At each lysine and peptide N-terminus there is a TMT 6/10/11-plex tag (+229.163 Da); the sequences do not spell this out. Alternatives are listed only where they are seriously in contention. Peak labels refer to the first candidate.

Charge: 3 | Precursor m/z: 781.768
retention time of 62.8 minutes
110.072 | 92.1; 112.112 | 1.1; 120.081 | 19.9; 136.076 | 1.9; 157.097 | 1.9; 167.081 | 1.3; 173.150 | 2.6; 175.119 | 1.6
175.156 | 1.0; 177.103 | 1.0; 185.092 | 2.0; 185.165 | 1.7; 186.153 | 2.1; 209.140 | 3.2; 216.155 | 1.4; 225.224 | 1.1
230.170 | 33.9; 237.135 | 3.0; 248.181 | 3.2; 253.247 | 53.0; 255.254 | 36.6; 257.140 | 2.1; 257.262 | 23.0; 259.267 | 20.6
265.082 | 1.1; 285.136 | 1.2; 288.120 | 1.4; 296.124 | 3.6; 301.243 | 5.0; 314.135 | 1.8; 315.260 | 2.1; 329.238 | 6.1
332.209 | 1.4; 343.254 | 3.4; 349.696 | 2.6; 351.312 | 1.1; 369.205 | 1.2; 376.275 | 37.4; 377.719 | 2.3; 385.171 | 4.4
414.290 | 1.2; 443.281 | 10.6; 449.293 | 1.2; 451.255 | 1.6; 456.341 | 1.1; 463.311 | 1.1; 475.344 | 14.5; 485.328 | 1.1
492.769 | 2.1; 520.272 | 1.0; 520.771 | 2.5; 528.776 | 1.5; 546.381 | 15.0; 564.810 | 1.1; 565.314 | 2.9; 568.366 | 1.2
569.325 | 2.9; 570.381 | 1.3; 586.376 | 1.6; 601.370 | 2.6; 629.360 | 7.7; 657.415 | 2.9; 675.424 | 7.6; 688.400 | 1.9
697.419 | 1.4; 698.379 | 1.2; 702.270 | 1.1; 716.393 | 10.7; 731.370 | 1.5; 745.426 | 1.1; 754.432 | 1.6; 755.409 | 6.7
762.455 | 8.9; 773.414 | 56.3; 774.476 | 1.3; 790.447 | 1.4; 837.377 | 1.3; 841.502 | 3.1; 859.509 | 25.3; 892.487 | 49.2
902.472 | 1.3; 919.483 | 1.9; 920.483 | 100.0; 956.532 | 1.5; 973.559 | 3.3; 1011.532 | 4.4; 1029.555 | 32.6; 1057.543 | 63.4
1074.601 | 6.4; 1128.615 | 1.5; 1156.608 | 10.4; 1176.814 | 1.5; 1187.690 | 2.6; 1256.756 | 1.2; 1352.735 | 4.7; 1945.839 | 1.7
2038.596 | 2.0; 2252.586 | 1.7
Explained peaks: 376.275 -> y1 +K | 475.344 -> y2 +V | 546.381 -> y3 +A | 675.424 -> y4 +E | 762.455 -> y5 +S | 859.509 -> y6 +P | 973.559 -> y7 +N | 1074.601 -> y8 +T | 1187.690 -> y9 +I | 329.238 -> b1 +V | 443.281 -> b2 +N | 629.360 -> b3 +W | 716.393 -> b4 +S | 773.414 -> b5 +G | 920.483 -> b6 +F | 1057.543 -> b7 +H | 1156.608 -> b8 +V | 657.415 -> y4-H2O | 745.426 -> y5-NH3 | 841.502 -> y6-H2O | 956.532 -> y7-NH3 | 698.379 -> b4-H2O | 755.409 -> b5-H2O | 902.472 -> b6-H2O | 520.272 -> b7-H2O(2+) | 1352.735 -> b10-H2O | 301.243 -> a1 | 601.370 -> a3 | 688.400 -> a4 | 892.487 -> a6 | 1128.615 -> a8 | 157.097 -> int. PS-CO | 167.081 -> int. PS-H2O | 185.092 -> int. PS | 209.140 -> int. HV-CO | 237.135 -> int. HV | 257.140 -> int. FH-CO | 285.136 -> int. FH | 288.120 -> int. SEA | 296.124 -> int. PSE-H2O | 314.135 -> int. PSE | 385.171 -> int. PSEA | 110.072 -> H immonium | 120.081 -> F immonium | 230.170 -> intact tag
Proposed peptide: VNWSGFHVITNPSEAVK
Probability correct: 99%
Mods: only the fixed ones
Theoretical neutral mass: 2342.2789 Da
Bonds covered: 16 of 16
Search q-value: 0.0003
Order not fixed by the main ion series: none

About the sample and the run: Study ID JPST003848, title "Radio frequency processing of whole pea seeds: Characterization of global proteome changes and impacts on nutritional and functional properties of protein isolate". The sample was obtained from Lathyrus oleraceus subsp. oleraceus. Sample details: material: seed protein isolate. Proteins were proteolysed with trypsin. The instrument in this experiment was Q Exactive.